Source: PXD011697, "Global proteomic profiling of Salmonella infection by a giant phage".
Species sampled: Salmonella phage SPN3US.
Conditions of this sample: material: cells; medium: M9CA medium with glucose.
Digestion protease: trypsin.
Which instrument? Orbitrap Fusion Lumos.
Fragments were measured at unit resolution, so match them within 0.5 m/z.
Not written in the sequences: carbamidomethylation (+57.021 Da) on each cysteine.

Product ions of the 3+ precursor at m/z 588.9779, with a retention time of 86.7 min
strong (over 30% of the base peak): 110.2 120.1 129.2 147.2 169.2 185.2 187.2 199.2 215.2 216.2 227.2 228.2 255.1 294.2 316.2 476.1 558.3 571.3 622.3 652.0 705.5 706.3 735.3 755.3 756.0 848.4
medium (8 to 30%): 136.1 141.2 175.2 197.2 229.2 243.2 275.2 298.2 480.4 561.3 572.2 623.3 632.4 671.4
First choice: VDTFPAASQLINTLM(ox)K [almost certain]
Mods: oxidation on M15
Chemical formula: C78H129N19O25S
Backbone bonds with an ion: 8 of 15
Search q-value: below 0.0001
Order not shown by the fragments: V1-D2, P5-Q9, N12-L14
Fragment ions:
- y5+, 622.3
- imm(F), 120.1
- b2+, 215.2
- y6+, 735.3
- a2+, 187.2
- y1-H2O+, 129.2
- y7+, 848.4
- y2+, 294.2
- y12++, 652.0
- b3+, 316.2
- y1+, 147.2
- b2-H2O+, 197.2
- b3-H2O+, 298.2
- y5+ 13C, 623.3